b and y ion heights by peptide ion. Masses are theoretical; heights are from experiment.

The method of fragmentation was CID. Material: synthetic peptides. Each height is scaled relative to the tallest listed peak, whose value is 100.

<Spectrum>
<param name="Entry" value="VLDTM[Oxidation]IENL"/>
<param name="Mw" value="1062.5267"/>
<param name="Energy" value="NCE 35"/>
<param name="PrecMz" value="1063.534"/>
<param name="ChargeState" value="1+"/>
<ms2>
<ion x="932.44" ab="100" label="b8"/>
<ion x="818.40" ab="97" label="b7"/>
<ion x="689.35" ab="65" label="b6"/>
<ion x="576.27" ab="26" label="b5"/>
<ion x="736.35" ab="19" label="y6"/>
<ion x="851.38" ab="16" label="y7"/>
<ion x="964.47" ab="13" label="y8"/>
<ion x="635.31" ab="10" label="y5"/>
<ion x="488.27" ab="3" label="y4"/>
<ion x="429.23" ab="1" label="b4"/>
</ms2>
</Spectrum>

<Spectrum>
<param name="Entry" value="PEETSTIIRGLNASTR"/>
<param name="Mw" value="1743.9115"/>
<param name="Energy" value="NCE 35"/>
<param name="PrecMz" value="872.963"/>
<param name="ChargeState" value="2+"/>
<ms2>
<ion x="759.92" ab="100" label="y14++"/>
<ion x="695.39" ab="58" label="y13++"/>
<ion x="457.19" ab="46" label="b4"/>
<ion x="718.38" ab="33" label="y7"/>
<ion x="758.36" ab="15" label="b7"/>
<ion x="1027.54" ab="15" label="b9"/>
<ion x="645.27" ab="14" label="b6"/>
<ion x="1570.81" ab="11" label="b15"/>
<ion x="356.15" ab="10" label="b3"/>
<ion x="824.44" ab="10" label="y15++"/>
<ion x="548.28" ab="8" label="y5"/>
<ion x="601.35" ab="7" label="y11++"/>
<ion x="656.35" ab="7" label="b12++"/>
<ion x="276.17" ab="6" label="y2"/>
<ion x="363.20" ab="6" label="y3"/>
<ion x="434.24" ab="4" label="y4"/>
<ion x="437.75" ab="4" label="y8++"/>
<ion x="785.91" ab="4" label="b15++"/>
<ion x="1311.69" ab="4" label="b12"/>
<ion x="1382.73" ab="4" label="b13"/>
<ion x="494.29" ab="3" label="y9++"/>
<ion x="514.27" ab="3" label="b9++"/>
<ion x="542.79" ab="3" label="b10++"/>
<ion x="544.22" ab="3" label="b5"/>
<ion x="599.33" ab="3" label="b11++"/>
<ion x="735.38" ab="3" label="b14++"/>
<ion x="1084.56" ab="3" label="b10"/>
<ion x="1100.65" ab="3" label="y10"/>
<ion x="1197.65" ab="3" label="b11"/>
<ion x="1288.73" ab="3" label="y12"/>
<ion x="1201.70" ab="1" label="y11"/>
<ion x="1469.76" ab="1" label="b14"/>
</ms2>
</Spectrum>

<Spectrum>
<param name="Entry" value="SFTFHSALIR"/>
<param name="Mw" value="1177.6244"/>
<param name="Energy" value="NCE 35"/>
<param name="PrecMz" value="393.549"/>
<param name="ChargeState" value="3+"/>
<ms2>
<ion x="472.77" ab="100" label="y8++"/>
<ion x="235.11" ab="13" label="b2"/>
<ion x="422.25" ab="5" label="y7++"/>
<ion x="348.71" ab="3" label="y6++"/>
<ion x="546.30" ab="3" label="y9++"/>
<ion x="336.16" ab="1" label="b3"/>
<ion x="401.29" ab="1" label="y3"/>
</ms2>
</Spectrum>

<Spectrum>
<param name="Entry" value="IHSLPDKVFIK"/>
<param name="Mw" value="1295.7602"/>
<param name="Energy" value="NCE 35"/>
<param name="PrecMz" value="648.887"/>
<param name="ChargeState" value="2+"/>
<ms2>
<ion x="251.15" ab="100" label="b2"/>
<ion x="846.51" ab="61" label="y7"/>
<ion x="1046.62" ab="61" label="y9"/>
<ion x="634.43" ab="33" label="y5"/>
<ion x="338.18" ab="28" label="b3"/>
<ion x="575.83" ab="25" label="b10++"/>
<ion x="451.27" ab="19" label="b4"/>
<ion x="407.27" ab="17" label="y3"/>
<ion x="519.29" ab="17" label="b9++"/>
<ion x="592.35" ab="17" label="y10++"/>
<ion x="959.59" ab="17" label="y8"/>
<ion x="663.35" ab="14" label="b6"/>
<ion x="506.33" ab="11" label="y4"/>
<ion x="260.20" ab="8" label="y2"/>
<ion x="1037.58" ab="8" label="b9"/>
<ion x="1150.66" ab="8" label="b10"/>
<ion x="423.76" ab="6" label="y7++"/>
<ion x="749.46" ab="6" label="y6"/>
<ion x="890.51" ab="6" label="b8"/>
<ion x="523.82" ab="3" label="y9++"/>
<ion x="548.32" ab="3" label="b5"/>
<ion x="791.44" ab="3" label="b7"/>
</ms2>
</Spectrum>

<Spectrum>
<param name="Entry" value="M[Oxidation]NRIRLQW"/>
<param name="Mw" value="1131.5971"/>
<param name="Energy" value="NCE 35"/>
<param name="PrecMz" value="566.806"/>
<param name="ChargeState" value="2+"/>
<ms2>
<ion x="715.42" ab="100" label="y5"/>
<ion x="464.76" ab="98" label="b7++"/>
<ion x="400.73" ab="50" label="b6++"/>
<ion x="493.29" ab="50" label="y7++"/>
<ion x="205.10" ab="40" label="y1"/>
<ion x="344.19" ab="38" label="b5++"/>
<ion x="418.19" ab="32" label="b3"/>
<ion x="436.27" ab="30" label="y6++"/>
<ion x="602.34" ab="30" label="y4"/>
<ion x="928.51" ab="25" label="b7"/>
<ion x="800.46" ab="22" label="b6"/>
<ion x="531.27" ab="20" label="b4"/>
<ion x="333.16" ab="15" label="y2"/>
<ion x="687.37" ab="15" label="b5"/>
<ion x="446.24" ab="12" label="y3"/>
<ion x="262.09" ab="8" label="b2"/>
<ion x="358.22" ab="5" label="y5++"/>
<ion x="871.53" ab="2" label="y6"/>
</ms2>
</Spectrum>

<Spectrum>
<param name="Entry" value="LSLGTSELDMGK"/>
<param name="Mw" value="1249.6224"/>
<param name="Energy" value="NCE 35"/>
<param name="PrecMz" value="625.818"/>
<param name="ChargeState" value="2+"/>
<ms2>
<ion x="525.76" ab="100" label="y10++"/>
<ion x="937.43" ab="90" label="y9"/>
<ion x="779.36" ab="55" label="y7"/>
<ion x="1050.51" ab="44" label="y10"/>
<ion x="880.41" ab="33" label="y8"/>
<ion x="335.17" ab="21" label="y3"/>
<ion x="450.20" ab="21" label="y4"/>
<ion x="569.28" ab="20" label="y11++"/>
<ion x="916.46" ab="18" label="b9"/>
<ion x="563.29" ab="17" label="y5"/>
<ion x="692.33" ab="17" label="y6"/>
<ion x="201.12" ab="10" label="b2"/>
<ion x="1137.55" ab="10" label="y11"/>
<ion x="371.23" ab="8" label="b4"/>
<ion x="472.28" ab="8" label="b5"/>
<ion x="204.13" ab="7" label="y2"/>
<ion x="801.44" ab="7" label="b8"/>
<ion x="1047.50" ab="7" label="b10"/>
<ion x="559.31" ab="5" label="b6"/>
<ion x="688.35" ab="4" label="b7"/>
<ion x="314.21" ab="3" label="b3"/>
<ion x="1104.52" ab="3" label="b11"/>
<ion x="440.71" ab="2" label="y8++"/>
</ms2>
</Spectrum>

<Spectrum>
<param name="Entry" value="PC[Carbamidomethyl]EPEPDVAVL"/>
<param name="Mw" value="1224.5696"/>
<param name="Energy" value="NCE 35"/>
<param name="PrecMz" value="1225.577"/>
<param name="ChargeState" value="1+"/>
<ms2>
<ion x="1094.48" ab="100" label="b10"/>
<ion x="613.23" ab="70" label="b5"/>
<ion x="924.38" ab="50" label="b8"/>
<ion x="995.41" ab="50" label="b9"/>
<ion x="839.45" ab="42" label="y8"/>
<ion x="825.31" ab="41" label="b7"/>
<ion x="387.13" ab="14" label="b3"/>
<ion x="968.49" ab="7" label="y9"/>
<ion x="710.28" ab="5" label="b6"/>
<ion x="484.19" ab="3" label="b4"/>
<ion x="1128.52" ab="3" label="y10"/>
</ms2>
</Spectrum>

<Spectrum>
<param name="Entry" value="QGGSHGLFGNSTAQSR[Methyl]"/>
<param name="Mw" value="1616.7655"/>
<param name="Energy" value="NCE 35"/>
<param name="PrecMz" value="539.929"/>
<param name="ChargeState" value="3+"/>
<ms2>
<ion x="475.26" ab="100" label="y4"/>
<ion x="576.31" ab="72" label="y5"/>
<ion x="404.23" ab="47" label="y3"/>
<ion x="663.34" ab="38" label="y6"/>
<ion x="478.22" ab="20" label="b10++"/>
<ion x="491.24" ab="20" label="y9++"/>
<ion x="834.41" ab="20" label="y8"/>
<ion x="572.26" ab="16" label="b12++"/>
<ion x="421.20" ab="15" label="b9++"/>
<ion x="276.17" ab="14" label="y2"/>
<ion x="981.47" ab="13" label="y9"/>
<ion x="637.31" ab="12" label="b7"/>
<ion x="319.16" ab="10" label="b7++"/>
<ion x="777.38" ab="10" label="y7"/>
<ion x="332.17" ab="9" label="y6++"/>
<ion x="389.20" ab="9" label="y7++"/>
<ion x="607.78" ab="8" label="b13++"/>
<ion x="671.81" ab="8" label="b14++"/>
<ion x="745.36" ab="8" label="y15++"/>
<ion x="392.69" ab="7" label="b8++"/>
<ion x="644.82" ab="6" label="y12++"/>
<ion x="841.40" ab="6" label="b9"/>
<ion x="189.13" ab="5" label="y1"/>
<ion x="288.66" ab="5" label="y5++"/>
<ion x="417.71" ab="5" label="y8++"/>
<ion x="715.33" ab="5" label="b15++"/>
<ion x="716.85" ab="4" label="y14++"/>
<ion x="784.37" ab="4" label="b8"/>
<ion x="955.44" ab="3" label="b10"/>
<ion x="238.13" ab="2" label="y4++"/>
<ion x="262.61" ab="1" label="b6++"/>
<ion x="467.20" ab="1" label="b5"/>
<ion x="524.22" ab="1" label="b6"/>
<ion x="1042.47" ab="1" label="b11"/>
<ion x="1151.58" ab="1" label="y11"/>
</ms2>
</Spectrum>

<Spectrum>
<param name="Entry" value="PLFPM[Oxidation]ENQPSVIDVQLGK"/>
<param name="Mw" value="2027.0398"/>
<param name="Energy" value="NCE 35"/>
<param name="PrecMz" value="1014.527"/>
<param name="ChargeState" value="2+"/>
<ms2>
<ion x="835.92" ab="100" label="y15++"/>
<ion x="909.46" ab="97" label="y16++"/>
<ion x="1055.61" ab="94" label="y10"/>
<ion x="973.44" ab="29" label="b8"/>
<ion x="544.35" ab="23" label="y5"/>
<ion x="659.37" ab="23" label="y6"/>
<ion x="1670.84" ab="22" label="y15"/>
<ion x="772.46" ab="21" label="y7"/>
<ion x="1297.71" ab="17" label="y12"/>
<ion x="1484.71" ab="14" label="b13"/>
<ion x="1369.68" ab="13" label="b12"/>
<ion x="445.28" ab="12" label="y4"/>
<ion x="1256.60" ab="10" label="b11"/>
<ion x="1426.75" ab="9" label="y13"/>
<ion x="1583.78" ab="9" label="b14"/>
<ion x="731.34" ab="8" label="b6"/>
<ion x="845.39" ab="8" label="b7"/>
<ion x="1183.67" ab="8" label="y11"/>
<ion x="358.21" ab="6" label="b3"/>
<ion x="958.56" ab="6" label="y9"/>
<ion x="317.22" ab="5" label="y3"/>
<ion x="871.52" ab="4" label="y8"/>
<ion x="1711.84" ab="4" label="b15"/>
<ion x="602.30" ab="3" label="b5"/>
<ion x="787.40" ab="3" label="y14++"/>
<ion x="1157.53" ab="3" label="b10"/>
<ion x="1573.79" ab="3" label="y14"/>
<ion x="1824.92" ab="3" label="b16"/>
<ion x="966.00" ab="1" label="y17++"/>
</ms2>
</Spectrum>

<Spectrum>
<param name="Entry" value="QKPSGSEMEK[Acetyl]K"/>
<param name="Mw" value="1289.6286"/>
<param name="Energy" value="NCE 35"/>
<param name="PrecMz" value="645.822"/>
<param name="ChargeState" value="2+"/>
<ms2>
<ion x="1034.48" ab="100" label="y9"/>
<ion x="317.22" ab="15" label="y2"/>
<ion x="517.74" ab="13" label="y9++"/>
<ion x="572.77" ab="7" label="b10++"/>
<ion x="974.42" ab="7" label="b9"/>
<ion x="577.30" ab="5" label="y4"/>
<ion x="581.79" ab="5" label="y10++"/>
<ion x="850.40" ab="3" label="y7"/>
<ion x="257.16" ab="2" label="b2"/>
<ion x="446.26" ab="2" label="y3"/>
<ion x="706.34" ab="2" label="y5"/>
<ion x="793.38" ab="2" label="y6"/>
<ion x="1144.53" ab="2" label="b10"/>
<ion x="937.43" ab="1" label="y8"/>
</ms2>
</Spectrum>

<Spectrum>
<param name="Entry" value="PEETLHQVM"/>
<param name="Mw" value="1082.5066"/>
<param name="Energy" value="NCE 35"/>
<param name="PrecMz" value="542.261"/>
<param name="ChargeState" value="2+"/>
<ms2>
<ion x="514.24" ab="100" label="y4"/>
<ion x="467.74" ab="74" label="b8++"/>
<ion x="418.20" ab="49" label="b7++"/>
<ion x="707.34" ab="9" label="b6"/>
<ion x="857.42" ab="8" label="y7"/>
<ion x="227.10" ab="7" label="b2"/>
<ion x="835.39" ab="7" label="b7"/>
<ion x="429.21" ab="6" label="y7++"/>
<ion x="934.46" ab="6" label="b8"/>
<ion x="356.15" ab="5" label="b3"/>
<ion x="377.19" ab="5" label="y3"/>
<ion x="457.19" ab="5" label="b4"/>
<ion x="249.13" ab="4" label="y2"/>
<ion x="728.38" ab="4" label="y6"/>
<ion x="570.28" ab="3" label="b5"/>
<ion x="354.17" ab="2" label="b6++"/>
<ion x="364.69" ab="2" label="y6++"/>
<ion x="493.73" ab="2" label="y8++"/>
<ion x="627.33" ab="2" label="y5"/>
<ion x="986.46" ab="2" label="y8"/>
<ion x="314.17" ab="1" label="y5++"/>
</ms2>
</Spectrum>

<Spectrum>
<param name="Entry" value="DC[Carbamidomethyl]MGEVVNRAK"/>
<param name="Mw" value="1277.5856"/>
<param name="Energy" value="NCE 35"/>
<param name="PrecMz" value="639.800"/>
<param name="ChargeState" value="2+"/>
<ms2>
<ion x="582.29" ab="100" label="y10++"/>
<ion x="872.49" ab="38" label="y8"/>
<ion x="587.36" ab="34" label="y5"/>
<ion x="686.43" ab="25" label="y6"/>
<ion x="488.29" ab="21" label="y4"/>
<ion x="1003.54" ab="19" label="y9"/>
<ion x="502.27" ab="16" label="y9++"/>
<ion x="276.06" ab="11" label="b2"/>
<ion x="531.23" ab="10" label="b9++"/>
<ion x="593.17" ab="10" label="b5"/>
<ion x="692.24" ab="10" label="b6"/>
<ion x="1132.49" ab="10" label="b10"/>
<ion x="1061.45" ab="8" label="b9"/>
<ion x="566.75" ab="6" label="b10++"/>
<ion x="815.47" ab="6" label="y7"/>
<ion x="374.25" ab="5" label="y3"/>
<ion x="791.31" ab="5" label="b7"/>
<ion x="436.75" ab="4" label="y8++"/>
<ion x="218.15" ab="2" label="y2"/>
<ion x="407.11" ab="2" label="b3"/>
<ion x="464.13" ab="2" label="b4"/>
<ion x="343.72" ab="1" label="y6++"/>
<ion x="408.24" ab="1" label="y7++"/>
</ms2>
</Spectrum>

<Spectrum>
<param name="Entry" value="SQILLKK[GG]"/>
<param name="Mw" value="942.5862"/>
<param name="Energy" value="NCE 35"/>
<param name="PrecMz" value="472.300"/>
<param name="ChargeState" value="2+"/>
<ms2>
<ion x="728.50" ab="100" label="y5"/>
<ion x="615.42" ab="84" label="y4"/>
<ion x="216.10" ab="73" label="b2"/>
<ion x="502.33" ab="43" label="y3"/>
<ion x="329.18" ab="42" label="b3"/>
<ion x="389.25" ab="25" label="y2"/>
<ion x="442.27" ab="20" label="b4"/>
<ion x="555.35" ab="16" label="b5"/>
<ion x="261.16" ab="13" label="y1"/>
<ion x="683.45" ab="3" label="b6"/>
<ion x="364.76" ab="2" label="y5++"/>
<ion x="428.78" ab="2" label="y6++"/>
</ms2>
</Spectrum>

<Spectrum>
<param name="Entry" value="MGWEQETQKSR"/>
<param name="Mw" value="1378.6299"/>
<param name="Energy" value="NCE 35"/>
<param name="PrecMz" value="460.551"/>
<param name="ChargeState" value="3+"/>
<ms2>
<ion x="624.80" ab="100" label="y10++"/>
<ion x="596.29" ab="35" label="y9++"/>
<ion x="503.25" ab="21" label="y8++"/>
<ion x="438.73" ab="15" label="y7++"/>
<ion x="504.19" ab="12" label="b4"/>
<ion x="375.15" ab="7" label="b3"/>
<ion x="189.07" ab="5" label="b2"/>
<ion x="310.18" ab="3" label="y5++"/>
<ion x="390.25" ab="1" label="y3"/>
</ms2>
</Spectrum>